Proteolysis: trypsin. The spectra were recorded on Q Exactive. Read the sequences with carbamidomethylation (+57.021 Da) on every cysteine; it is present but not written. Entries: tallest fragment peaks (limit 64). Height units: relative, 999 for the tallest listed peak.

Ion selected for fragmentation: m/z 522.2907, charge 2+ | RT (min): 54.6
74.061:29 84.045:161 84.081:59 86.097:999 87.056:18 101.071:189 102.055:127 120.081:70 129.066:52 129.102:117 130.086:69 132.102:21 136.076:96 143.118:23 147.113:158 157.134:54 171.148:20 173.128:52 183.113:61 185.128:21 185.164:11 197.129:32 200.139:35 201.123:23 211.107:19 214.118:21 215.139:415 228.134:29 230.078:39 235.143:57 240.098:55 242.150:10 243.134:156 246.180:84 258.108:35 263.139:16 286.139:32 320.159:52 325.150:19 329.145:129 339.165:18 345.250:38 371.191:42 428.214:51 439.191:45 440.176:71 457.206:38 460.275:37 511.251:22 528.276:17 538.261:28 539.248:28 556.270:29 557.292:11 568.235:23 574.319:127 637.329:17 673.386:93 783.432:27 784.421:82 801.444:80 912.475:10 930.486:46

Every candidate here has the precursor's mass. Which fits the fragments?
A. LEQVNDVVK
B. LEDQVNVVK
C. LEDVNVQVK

Answer: A
In terms of matched b and y ions, the counts are 10 for A, 6 for B and 5 for C.

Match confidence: very strong, 99%
Annotation: L/I immonium = 86.097, a2 = 215.139, Q immonium = 101.071, E-18 immonium = 84.045, y1 = 147.113, b2 = 243.134, VND internal = 329.145, y5 = 574.319, E immonium = 102.055, y1-18 = 129.102, y6 = 673.386, y2 = 246.180, y7-17 = 784.421, y7 = 801.444, y1-17 = 130.086, K-17 immonium = 84.081, EQ-18 internal = 240.098, VNDV internal = 428.214, y8 = 930.486, b3 = 371.191, ND internal = 230.078, QVND internal = 457.206, y3 = 345.250, y4 = 460.275, QV-28 internal = 200.139, EQ internal = 258.108, QV internal = 228.134, y7-18 = 783.432, VN internal = 214.118, N immonium = 87.056, y5-17 = 557.292, y8-18 = 912.475